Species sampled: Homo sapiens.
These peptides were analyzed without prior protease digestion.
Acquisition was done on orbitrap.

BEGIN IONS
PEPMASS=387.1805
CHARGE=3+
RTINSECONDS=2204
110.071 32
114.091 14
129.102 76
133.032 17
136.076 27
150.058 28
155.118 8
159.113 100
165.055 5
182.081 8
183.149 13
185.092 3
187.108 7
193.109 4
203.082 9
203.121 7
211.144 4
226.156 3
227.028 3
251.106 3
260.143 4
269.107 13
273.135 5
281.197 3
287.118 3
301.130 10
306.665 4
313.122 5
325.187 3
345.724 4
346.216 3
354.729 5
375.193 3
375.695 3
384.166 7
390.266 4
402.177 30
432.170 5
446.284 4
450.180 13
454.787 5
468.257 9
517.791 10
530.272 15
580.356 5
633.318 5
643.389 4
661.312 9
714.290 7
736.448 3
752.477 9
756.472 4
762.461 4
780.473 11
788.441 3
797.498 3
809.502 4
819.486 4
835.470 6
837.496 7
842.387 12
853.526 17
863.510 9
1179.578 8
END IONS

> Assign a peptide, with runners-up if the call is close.
SVMKTYHMY (99%)

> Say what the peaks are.
y1 (182.081) | y2 (313.122) | y3 (450.180) | y5 (714.290) | y6 (842.387) | b2 (187.108) | y3-H2O (432.170) | a2 (159.113) | internal-TYH-H2O (384.166) | internal-TYH (402.177) | internal-KTYH (530.272) | immonium H (110.071) | immonium Y (136.076)

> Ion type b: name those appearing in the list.
b2.

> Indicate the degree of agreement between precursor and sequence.
Compared with the calculated m/z (387.1807), the error amounts to -0.4 ppm.